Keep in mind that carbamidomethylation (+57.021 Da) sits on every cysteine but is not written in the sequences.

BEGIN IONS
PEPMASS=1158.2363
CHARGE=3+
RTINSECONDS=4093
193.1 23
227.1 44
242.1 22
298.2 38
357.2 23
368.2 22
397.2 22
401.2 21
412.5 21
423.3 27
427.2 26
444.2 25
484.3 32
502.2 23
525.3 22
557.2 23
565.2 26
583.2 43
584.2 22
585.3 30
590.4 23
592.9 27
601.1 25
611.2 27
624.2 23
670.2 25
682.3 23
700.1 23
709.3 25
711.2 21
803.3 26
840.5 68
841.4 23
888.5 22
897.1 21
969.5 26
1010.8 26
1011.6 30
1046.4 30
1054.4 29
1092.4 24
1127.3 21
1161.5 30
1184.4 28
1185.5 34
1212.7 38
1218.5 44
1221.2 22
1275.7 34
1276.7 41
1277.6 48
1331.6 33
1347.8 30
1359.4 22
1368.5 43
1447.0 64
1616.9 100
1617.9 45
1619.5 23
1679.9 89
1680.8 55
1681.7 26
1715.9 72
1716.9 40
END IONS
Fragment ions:
| m/z | ion |
|---|---|
| 444.2 | y7^2+ |
| 1184.4 | y9 |
| 1679.9 | y14 |
| 897.1 | y15^2+ |
| 1054.4 | y18^2+ |
| 1212.7 | y21^2+ |
| 357.2 | b4 |
| 803.3 | b8 |
| 525.3 | b10^2+ |
| 1046.4 | b20^2+ |
| 1347.8 | b13-18 |
| 840.5 | y14^2+ or b16^2+ |
Putative IDs:
1) IGEGM[Oxidation]LADFVSQTSPMIPSIVVHCVNEIEQR (90%)
Modifications: oxidation on M5; Theoretical neutral mass: 3471.6836 Da; From protein: Rac GTPase-activating protein 1 (RACGAP1, Q9H0H5); Protein positions: 346-376; Protein's organism: Homo sapiens; Observed mass: 3471.687 Da; Residues the ladder does not order: I1-G4, M5-D8, F9-V10, S11-T13, S14-M16, P18-I20, H23-C24, V25-R31

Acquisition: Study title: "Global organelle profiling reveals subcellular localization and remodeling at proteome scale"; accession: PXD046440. Species in the dataset: Homo sapiens and Human coronavirus OC43. The sample: strain: HEK293; material: cells. Protease: trypsin. Recorded with HCD fragmentation (instrument: Orbitrap Fusion Lumos). Fragment tolerance: 0.5 m/z.